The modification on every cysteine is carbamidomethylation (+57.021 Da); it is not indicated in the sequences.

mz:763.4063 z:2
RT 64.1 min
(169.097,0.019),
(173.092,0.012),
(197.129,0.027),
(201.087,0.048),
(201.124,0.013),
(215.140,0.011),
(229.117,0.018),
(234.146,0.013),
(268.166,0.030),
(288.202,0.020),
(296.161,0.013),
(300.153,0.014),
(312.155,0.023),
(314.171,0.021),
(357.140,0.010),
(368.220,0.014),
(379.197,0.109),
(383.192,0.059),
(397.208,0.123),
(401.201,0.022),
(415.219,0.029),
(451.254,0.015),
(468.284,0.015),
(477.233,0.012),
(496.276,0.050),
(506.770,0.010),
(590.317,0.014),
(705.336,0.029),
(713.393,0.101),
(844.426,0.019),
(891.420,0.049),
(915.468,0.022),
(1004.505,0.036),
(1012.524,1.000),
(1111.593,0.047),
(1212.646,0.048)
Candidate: EALTVPAMPGAAELR
Estimated probability: 0.99
Molecular formula: C66H112N18O21S; Precursor mass error: +0.7 ppm; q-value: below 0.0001; Source protein: Uncharacterized protein (SMACR_05372, A0A8S8ZPP8)
Peak annotations: 288.20 [y2+], 713.39 [y7+], 844.43 [y8+], 915.47 [y9+], 1012.52 [y10+], 506.77 [y10++], 1111.59 [y11+], 1212.65 [y12+], 201.09 [b2+], 314.17 [b3+], 415.22 [b4+], 296.16 [b3-H2O+], 397.21 [b4-H2O+], 496.28 [b5-H2O+], 173.09 [a2+], 169.10 [int PA], 197.13 [int VP], 201.12 [int TV], 215.14 [int LT], 268.17 [int VPA]
Another precursor seems to contribute: DGTTM[+15.9949]LWDLNESK [z=2] - 234.15 [y2+], 477.23 [y4+], 590.32 [y5+], 705.34 [y6+], 891.42 [y7+], 1004.51 [y8+]

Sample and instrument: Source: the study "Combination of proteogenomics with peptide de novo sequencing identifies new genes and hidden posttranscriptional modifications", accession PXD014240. The sample originates from Sordaria macrospora. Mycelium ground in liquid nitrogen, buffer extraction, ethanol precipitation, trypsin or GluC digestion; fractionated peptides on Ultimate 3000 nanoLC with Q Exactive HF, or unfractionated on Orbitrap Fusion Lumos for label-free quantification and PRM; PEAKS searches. Sample conditions: strain: R19027 (wild type); genotype: wild type; genome: PRJNA391581; material: mycelium; time: 7 days; medium: BMM liquid medium; method: trypsin digestion, pH 8. Digest: trypsin.